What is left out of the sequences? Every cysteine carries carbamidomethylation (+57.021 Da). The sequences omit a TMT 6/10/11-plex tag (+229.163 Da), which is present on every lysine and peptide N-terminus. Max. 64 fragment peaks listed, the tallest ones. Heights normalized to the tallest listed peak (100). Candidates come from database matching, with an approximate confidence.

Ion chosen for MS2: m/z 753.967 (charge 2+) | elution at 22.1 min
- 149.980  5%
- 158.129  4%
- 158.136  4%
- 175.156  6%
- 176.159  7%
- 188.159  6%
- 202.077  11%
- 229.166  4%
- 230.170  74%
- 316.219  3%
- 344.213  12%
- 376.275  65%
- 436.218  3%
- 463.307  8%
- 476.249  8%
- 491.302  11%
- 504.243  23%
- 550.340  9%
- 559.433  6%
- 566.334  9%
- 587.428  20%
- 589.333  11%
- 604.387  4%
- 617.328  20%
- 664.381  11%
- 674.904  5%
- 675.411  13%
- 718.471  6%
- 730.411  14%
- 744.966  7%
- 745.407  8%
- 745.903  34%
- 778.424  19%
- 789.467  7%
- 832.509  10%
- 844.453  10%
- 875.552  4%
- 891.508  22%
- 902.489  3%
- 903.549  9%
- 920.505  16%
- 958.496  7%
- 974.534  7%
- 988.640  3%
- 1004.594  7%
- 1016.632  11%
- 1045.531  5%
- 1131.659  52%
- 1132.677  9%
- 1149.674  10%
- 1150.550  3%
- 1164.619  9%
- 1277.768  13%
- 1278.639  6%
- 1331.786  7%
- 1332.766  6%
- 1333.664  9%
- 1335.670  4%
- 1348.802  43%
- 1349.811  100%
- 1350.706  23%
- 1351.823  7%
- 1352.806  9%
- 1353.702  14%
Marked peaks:
* 376.275 = y1
* 491.302 = y2
* 604.387 = y3
* 789.467 = y5
* 920.505 = y6
* 587.428 = b1
* 718.471 = b2
* 832.509 = b3
* 903.549 = b4
* 1016.632 = b5
* 1131.659 = b6
* 566.334 = b6^2+
* 902.489 = y6-H2O
* 559.433 = a1
* 875.552 = a4
* 988.640 = a5
* 744.966 = parent-H2O^2+
* 230.170 = intact tag
Proposed peptide: KMNAIDK (0.98)
Modified residues: only the fixed ones | Molecular formula: C58[13C]12H122N13[15N]3O17S | Backbone bonds with an ion: 6 of 6 | Protein: Small ribosomal subunit protein uS2 (rpsB, A0A411DHX8) | Residues the ladder does not order: none

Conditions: Sample origin: Chryseobacterium sp. P567. The protease here was trypsin. MS2 spectra: HCD, acquired on Orbitrap Exploris 480.